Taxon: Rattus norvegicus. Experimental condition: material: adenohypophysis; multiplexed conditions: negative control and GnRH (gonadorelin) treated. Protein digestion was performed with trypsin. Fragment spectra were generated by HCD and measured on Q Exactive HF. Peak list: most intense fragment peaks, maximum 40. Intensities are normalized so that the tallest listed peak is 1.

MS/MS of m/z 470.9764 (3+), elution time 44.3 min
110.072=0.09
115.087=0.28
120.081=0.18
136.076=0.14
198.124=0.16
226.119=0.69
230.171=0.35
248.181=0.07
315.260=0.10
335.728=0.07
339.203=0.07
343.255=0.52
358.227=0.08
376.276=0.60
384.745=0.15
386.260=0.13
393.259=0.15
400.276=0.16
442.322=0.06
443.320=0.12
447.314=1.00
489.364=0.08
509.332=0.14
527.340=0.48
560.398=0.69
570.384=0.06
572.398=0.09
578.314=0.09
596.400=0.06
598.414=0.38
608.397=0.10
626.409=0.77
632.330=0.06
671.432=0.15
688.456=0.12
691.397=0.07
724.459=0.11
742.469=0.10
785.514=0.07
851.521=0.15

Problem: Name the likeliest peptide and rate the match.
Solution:
1. [TMT6plex]-LPSVPQIAK[TMT6plex] 99%

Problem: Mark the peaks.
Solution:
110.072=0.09 [?]
115.087=0.28 [?]
120.081=0.18 [?]
136.076=0.14 [?]
198.124=0.16 [PQ-CO internal]
226.119=0.69 [PQ internal]
230.171=0.35 [cleaved tag]
248.181=0.07 [?]
315.260=0.10 [a(1)]
335.728=0.07 [?]
339.203=0.07 [PQI internal]
343.255=0.52 [b(1)]
358.227=0.08 [?]
376.276=0.60 [y(1)]
384.745=0.15 [y(5)-NH3 2+]
386.260=0.13 [?]
393.259=0.15 [y(5) 2+]
400.276=0.16 [?]
442.322=0.06 [?]
443.320=0.12 [?]
447.314=1.00 [y(2)]
489.364=0.08 [?]
509.332=0.14 [b(3)-H2O]
527.340=0.48 [b(3)]
560.398=0.69 [y(3)]
570.384=0.06 [?]
572.398=0.09 [?]
578.314=0.09 [?]
596.400=0.06 [?]
598.414=0.38 [a(4)]
608.397=0.10 [b(4)-H2O]
626.409=0.77 [b(4)]
632.330=0.06 [?]
671.432=0.15 [y(4)-NH3]
688.456=0.12 [y(4)]
691.397=0.07 [?]
724.459=0.11 [?]
742.469=0.10 [?]
785.514=0.07 [y(5)]
851.521=0.15 [b(6)]

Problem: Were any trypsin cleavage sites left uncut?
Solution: None present.